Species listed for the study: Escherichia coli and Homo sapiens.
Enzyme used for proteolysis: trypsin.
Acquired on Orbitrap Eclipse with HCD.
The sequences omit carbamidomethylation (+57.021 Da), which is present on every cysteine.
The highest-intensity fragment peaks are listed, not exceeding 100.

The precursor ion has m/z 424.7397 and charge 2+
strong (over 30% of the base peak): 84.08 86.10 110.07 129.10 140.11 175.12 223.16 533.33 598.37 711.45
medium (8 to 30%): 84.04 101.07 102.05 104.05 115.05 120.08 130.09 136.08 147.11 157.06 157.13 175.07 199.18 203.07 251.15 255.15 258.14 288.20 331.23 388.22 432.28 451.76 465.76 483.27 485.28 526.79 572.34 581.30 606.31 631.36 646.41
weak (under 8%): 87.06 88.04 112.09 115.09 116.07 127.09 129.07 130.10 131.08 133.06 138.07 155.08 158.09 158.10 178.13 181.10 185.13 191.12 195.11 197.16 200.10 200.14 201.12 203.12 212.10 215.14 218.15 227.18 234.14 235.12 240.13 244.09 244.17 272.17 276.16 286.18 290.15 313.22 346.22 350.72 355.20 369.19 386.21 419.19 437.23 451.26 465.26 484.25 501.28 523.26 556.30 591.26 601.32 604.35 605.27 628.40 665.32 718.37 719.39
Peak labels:
86.10 immonium L/I
129.10 y1-H2O+
84.08 immonium K-NH3
533.33 y4+
147.11 y1+
331.23 y2+
432.28 y3+
646.41 y5+
175.07 a2+
203.07 b2+
130.09 y1-NH3+
88.04 immonium D
313.22 y2-H2O+
628.40 y5-H2O+
Match: SDLTTK(prop)K (75%)